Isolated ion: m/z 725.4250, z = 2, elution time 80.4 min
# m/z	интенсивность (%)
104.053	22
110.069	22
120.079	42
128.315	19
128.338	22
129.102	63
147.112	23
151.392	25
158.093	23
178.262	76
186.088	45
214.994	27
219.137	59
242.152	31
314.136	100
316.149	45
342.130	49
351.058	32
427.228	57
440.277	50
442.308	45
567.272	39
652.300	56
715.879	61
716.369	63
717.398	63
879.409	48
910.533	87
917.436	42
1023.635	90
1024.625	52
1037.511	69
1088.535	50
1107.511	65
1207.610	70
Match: NAAGLIGDAPKPVVK
Est. probability: 85%
Modifications: none | Molecular formula: C65H112N18O19 | Calculated mass: 1448.8351 Da | Precursor error: +0.2 ppm | Cleavages seen: 5 of 14 | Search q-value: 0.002 | Neutral mass: 1448.835 Da | Termini: one end was not made by the enzyme | Residues the ladder does not order: N1-A2, A3-L5, G7-K11, P12-V14
Peaks accounted for:
147.112,y1
442.308,y4
910.533,y9
1023.635,y10
186.088,b2
427.228,b5
129.102,y1-H2O
158.093,a2
242.152,internal AGL

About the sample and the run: Sample details: organism: Saccharomyces cerevisiae. Peptides were produced with trypsin as the protease. Fragmentation used: HCD.